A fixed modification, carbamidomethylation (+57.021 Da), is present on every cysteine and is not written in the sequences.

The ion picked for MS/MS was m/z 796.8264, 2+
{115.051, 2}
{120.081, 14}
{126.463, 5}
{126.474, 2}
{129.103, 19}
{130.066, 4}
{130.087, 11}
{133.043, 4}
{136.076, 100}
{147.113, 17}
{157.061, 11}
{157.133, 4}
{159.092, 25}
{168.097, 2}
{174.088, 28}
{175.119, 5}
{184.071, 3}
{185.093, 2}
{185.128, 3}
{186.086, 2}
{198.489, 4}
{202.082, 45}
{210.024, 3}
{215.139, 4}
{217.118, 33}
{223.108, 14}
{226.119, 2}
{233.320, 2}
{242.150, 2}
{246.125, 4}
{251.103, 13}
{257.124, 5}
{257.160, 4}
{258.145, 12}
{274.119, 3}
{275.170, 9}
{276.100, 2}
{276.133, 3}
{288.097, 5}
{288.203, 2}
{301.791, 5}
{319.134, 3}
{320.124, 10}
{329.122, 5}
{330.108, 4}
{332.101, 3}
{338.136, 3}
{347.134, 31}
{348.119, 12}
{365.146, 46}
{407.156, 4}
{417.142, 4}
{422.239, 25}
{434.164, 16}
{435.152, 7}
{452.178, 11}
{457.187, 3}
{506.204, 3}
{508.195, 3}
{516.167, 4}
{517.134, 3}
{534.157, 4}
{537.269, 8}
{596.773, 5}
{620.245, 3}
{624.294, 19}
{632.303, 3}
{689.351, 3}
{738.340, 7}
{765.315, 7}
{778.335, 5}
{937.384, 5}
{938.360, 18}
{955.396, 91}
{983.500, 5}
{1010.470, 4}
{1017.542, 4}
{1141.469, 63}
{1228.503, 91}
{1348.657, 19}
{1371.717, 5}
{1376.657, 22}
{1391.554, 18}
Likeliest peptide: NSYSWCGNSDFQK (99%)
Formula: C68H93N19O24S | Theoretical neutral mass: 1591.6362 Da | Matched intensity: 78% | Backbone bonds with an ion: 10 of 12 | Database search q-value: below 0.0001 | Source protein: 1,3-beta-glucanosyltransferase (SMACR_06772, A0A8S8ZPZ2) | Protein's organism: Sordaria macrospora | Termini: one end was not made by the enzyme | Order not fixed by the main ion series: N1-S2, C6-G7
Fragment assignments: 147.113 [y1] | 275.170 [y2] | 422.239 [y3] | 537.269 [y4] | 624.294 [y5] | 738.340 [y6] | 955.396 [y8] | 1141.469 [y9] | 1228.503 [y10] | 1391.554 [y11] | 202.082 [b2] | 365.146 [b3] | 452.178 [b4] | 129.103 [y1-18] | 130.087 [y1-17] | 257.160 [y2-18] | 258.145 [y2-17] | 778.335 [y7-17] | 937.384 [y8-18] | 938.360 [y8-17] | 184.071 [b2-18] | 347.134 [b3-18] | 348.119 [b3-17] | 434.164 [b4-18] | 435.152 [b4-17] | 620.245 [b5-18] | 174.088 [a2] | 223.108 [SY-28 internal] | 246.125 [SW-28 internal] | 251.103 [SY internal] | 274.119 [SW internal] | 276.133 [FQ internal] | 320.124 [SYS-18 internal] | 332.101 [CGN internal] | 338.136 [SYS internal] | 120.081 [Imm-F] | 133.043 [Imm-C(cam)] | 136.076 [Imm-Y] | 159.092 [Imm-W]

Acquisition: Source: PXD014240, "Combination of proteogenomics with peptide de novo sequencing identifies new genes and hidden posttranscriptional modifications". Sample origin: Sordaria macrospora. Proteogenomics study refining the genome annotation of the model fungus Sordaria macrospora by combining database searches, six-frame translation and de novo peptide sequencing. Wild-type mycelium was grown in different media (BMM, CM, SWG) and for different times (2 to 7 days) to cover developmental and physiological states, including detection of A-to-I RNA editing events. Experimental condition: strain: R19027 (wild type); genotype: wild type; genome: PRJNA391581; material: mycelium; time: 7 days; medium: BMM liquid medium; method: trypsin digestion, pH 8. Digestion: trypsin.